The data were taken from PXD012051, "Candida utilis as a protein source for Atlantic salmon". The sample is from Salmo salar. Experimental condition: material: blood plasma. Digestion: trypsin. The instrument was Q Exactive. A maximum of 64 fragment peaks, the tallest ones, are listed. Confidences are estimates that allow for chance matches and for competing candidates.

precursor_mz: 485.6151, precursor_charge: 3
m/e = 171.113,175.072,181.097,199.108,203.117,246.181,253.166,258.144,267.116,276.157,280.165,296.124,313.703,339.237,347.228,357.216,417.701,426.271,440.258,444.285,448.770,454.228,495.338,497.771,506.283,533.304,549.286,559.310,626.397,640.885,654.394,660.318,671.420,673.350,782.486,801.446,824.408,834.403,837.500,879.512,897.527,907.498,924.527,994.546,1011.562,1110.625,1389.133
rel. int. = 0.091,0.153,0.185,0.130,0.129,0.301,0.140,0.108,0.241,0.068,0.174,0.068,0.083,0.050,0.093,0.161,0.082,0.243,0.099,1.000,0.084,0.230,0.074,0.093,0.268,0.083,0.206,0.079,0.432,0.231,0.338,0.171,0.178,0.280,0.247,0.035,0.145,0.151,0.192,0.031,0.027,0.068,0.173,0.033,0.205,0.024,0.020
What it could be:
* SSLRPLKNDPTVK - 99%
Molecular formula: C63H111N19O20; Calculated mass: 1453.8253 Da; Cleavages seen: 7 of 12; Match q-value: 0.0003; Neutral mass: 1453.823 Da
Interpreted peaks: 171.113 is internal PT-28, 175.072 is b2, 181.097 is internal PT-18, 199.108 is internal PT, 246.181 is y2, 339.237 is internal PLK, 347.228 is y3, 426.271 is y4-18, 440.258 is b8-17^2, 444.285 is y4, 448.770 is b8^2, 495.338 is internal RPLK, 497.771 is b9-17^2, 506.283 is b9^2, 559.310 is y5, 626.397 is a6, 640.885 is y11^2, 654.394 is b6, 673.350 is y6, 782.486 is b7, 801.446 is y7, 879.512 is b8-17, 1011.562 is b9